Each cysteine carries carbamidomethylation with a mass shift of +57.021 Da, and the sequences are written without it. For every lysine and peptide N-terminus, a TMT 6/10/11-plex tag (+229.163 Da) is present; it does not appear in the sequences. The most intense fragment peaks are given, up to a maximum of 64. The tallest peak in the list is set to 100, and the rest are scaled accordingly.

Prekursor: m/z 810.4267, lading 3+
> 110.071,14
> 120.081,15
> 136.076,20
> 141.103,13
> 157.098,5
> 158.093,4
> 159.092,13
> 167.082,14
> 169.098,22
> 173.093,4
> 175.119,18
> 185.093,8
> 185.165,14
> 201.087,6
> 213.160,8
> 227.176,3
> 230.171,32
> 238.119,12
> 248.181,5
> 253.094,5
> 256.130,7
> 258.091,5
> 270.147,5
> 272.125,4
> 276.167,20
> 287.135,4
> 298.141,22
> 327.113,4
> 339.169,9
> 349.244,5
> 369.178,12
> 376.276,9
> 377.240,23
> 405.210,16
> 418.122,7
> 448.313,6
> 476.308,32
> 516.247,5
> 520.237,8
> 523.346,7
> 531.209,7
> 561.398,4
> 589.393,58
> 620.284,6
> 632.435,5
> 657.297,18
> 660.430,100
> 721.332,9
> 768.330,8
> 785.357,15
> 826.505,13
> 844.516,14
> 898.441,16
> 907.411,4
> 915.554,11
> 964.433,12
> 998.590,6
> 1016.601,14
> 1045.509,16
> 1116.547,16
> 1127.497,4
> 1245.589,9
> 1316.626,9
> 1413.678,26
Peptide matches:
  FVLAPSATPAEAFIQHDETR: near certain, 99%
Precursor error: -0.3 ppm
Intensity explained: 85%
Bond coverage: 18 of 19
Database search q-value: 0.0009
Source protein: Protein arginine methyltransferase NDUFAF7, mitochondrial (NDUFAF7, Q7L592)
Protein positions: 250-269
Taxon: Homo sapiens
Labelled peaks:
| m/z | ion |
|---|---|
| 110.071 | immonium H |
| 120.081 | immonium F |
| 141.103 | AP-CO internal |
| 157.098 | PS-CO internal |
| 158.093 | y1-NH3 |
| 167.082 | PS-H2O internal |
| 169.098 | AP internal |
| 173.093 | AT internal |
| 175.119 | y1 |
| 185.093 | PS internal |
| 185.165 | VL-CO internal |
| 201.087 | AE internal |
| 213.160 | VL internal |
| 230.171 | whole tag |
| 238.119 | APS-H2O internal |
| 253.094 | HD internal |
| 256.130 | APS internal |
| 270.147 | ATP internal |
| 272.125 | AEA internal |
| 276.167 | y2 |
| 298.141 | PAE internal |
| 349.244 | a1 |
| 369.178 | PAEA internal |
| 377.240 | b1 |
| 405.210 | y3 |
| 448.313 | a2 |
| 476.308 | b2 |
| 516.247 | PAEAF internal |
| 520.237 | y4 |
| 561.398 | a3 |
| 589.393 | b3 |
| 632.435 | a4 |
| 657.297 | y5 |
| 660.430 | b4 |
| 768.330 | y6-NH3 |
| 785.357 | y6 |
| 826.505 | b6-H2O |
| 844.516 | b6 |
| 898.441 | y7 |
| 915.554 | b7 |
| 998.590 | b8-H2O |
| 1016.601 | b8 |
| 1045.509 | y8 |
| 1116.547 | y9 |
| 1245.589 | y10 |
| 1316.626 | y11 |
| 1413.678 | y12 |

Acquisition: The material is from Homo sapiens. Experimental condition: strain: iPSC line with NKX2-1 GFP and SFTPC tdTomato reporters; material: iPSC-derived alveolar epithelial type 2 cells; genotype: doxycycline-inducible KRAS G12D in AAVS1; extract: whole proteome; tmt mix: doxycycline vs vehicle. The proteins underwent trypsin digestion. The experiment used Q Exactive HF-X as its mass spectrometer. Fragments with a clear isotope pattern were recalculated as singly charged ions.